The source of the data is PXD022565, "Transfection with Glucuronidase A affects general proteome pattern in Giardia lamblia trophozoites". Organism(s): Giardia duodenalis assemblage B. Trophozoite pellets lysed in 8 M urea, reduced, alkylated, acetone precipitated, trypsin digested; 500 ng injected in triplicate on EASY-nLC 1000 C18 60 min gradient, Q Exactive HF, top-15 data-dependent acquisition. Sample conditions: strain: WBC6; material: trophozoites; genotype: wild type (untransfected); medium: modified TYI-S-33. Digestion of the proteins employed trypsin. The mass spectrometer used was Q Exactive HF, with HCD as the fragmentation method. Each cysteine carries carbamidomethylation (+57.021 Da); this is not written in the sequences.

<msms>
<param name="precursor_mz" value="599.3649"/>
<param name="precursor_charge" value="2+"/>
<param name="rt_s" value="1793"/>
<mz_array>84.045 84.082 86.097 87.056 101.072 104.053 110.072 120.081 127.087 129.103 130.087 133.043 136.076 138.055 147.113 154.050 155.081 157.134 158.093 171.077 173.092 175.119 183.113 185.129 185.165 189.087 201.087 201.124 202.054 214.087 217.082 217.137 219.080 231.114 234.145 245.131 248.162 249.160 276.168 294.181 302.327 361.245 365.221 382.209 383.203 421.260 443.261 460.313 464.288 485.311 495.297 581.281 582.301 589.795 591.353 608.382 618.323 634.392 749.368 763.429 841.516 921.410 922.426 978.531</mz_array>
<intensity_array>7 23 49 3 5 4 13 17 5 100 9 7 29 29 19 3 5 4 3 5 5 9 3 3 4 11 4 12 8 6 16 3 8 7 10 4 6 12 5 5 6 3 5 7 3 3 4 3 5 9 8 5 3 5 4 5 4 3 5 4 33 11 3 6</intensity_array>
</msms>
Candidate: DLKPANVLISK
Probability correct: 99%
Elemental formula: C54H96N14O16
Theoretical neutral mass: 1196.7129 Da
Explained intensity: 46%
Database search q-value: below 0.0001
Residues whose order the peaks leave open: D1-L2, P4-V7
Peaks accounted for:
ion	m/z
y(1)-H2O	129.103
imm. L/I	86.097
y(8)	841.516
imm. K-NH3	84.082
y(1)	147.113
a(2)	201.124
y(2)	234.145
y(9)(2+)	485.311
y(1)-NH3	130.087
PANVL internal	495.297
PANV internal	382.209
PANVLI internal	608.382
imm. N	87.056
y(8)(2+)	421.260
y(4)	460.313